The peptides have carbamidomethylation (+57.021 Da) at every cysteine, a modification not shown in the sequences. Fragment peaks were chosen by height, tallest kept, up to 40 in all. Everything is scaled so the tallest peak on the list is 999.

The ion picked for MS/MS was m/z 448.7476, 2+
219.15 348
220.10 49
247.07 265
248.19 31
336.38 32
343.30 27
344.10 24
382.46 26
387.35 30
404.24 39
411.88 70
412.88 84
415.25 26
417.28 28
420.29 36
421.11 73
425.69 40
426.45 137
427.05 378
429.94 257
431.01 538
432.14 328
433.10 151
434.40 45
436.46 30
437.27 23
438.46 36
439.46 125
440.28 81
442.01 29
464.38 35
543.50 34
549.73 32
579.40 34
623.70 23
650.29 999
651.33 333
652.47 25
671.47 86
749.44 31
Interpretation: M(ox)AVFVSVK [0.65]; FVADGIFK [0.10]
Measured neutral mass: 895.481 Da
What each peak is (first sequence):
219.15 348 b2
220.10 49 n/a
247.07 265 n/a
248.19 31 n/a
336.38 32 n/a
343.30 27 n/a
344.10 24 n/a
382.46 26 n/a
387.35 30 n/a
404.24 39 n/a
411.88 70 n/a
412.88 84 n/a
415.25 26 y4-NH3
417.28 28 n/a
420.29 36 n/a
421.11 73 n/a
425.69 40 n/a
426.45 137 n/a
427.05 378 n/a
429.94 257 n/a
431.01 538 n/a
432.14 328 n/a
433.10 151 n/a
434.40 45 n/a
436.46 30 n/a
437.27 23 n/a
438.46 36 n/a
439.46 125 n/a
440.28 81 n/a
442.01 29 n/a
464.38 35 n/a
543.50 34 n/a
549.73 32 n/a
579.40 34 y5
623.70 23 n/a
650.29 999 n/a
651.33 333 n/a
652.47 25 n/a
671.47 86 n/a
749.44 31 y7

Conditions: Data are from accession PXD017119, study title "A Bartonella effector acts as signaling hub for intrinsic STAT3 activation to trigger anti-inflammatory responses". This sample is of Mus musculus origin. The sample: strain: JAWS II; extract: TiO2 phosphopeptide enrichment. The experiment used LTQ Orbitrap Elite as its mass spectrometer. Expect fragment mass errors of up to 0.5 m/z.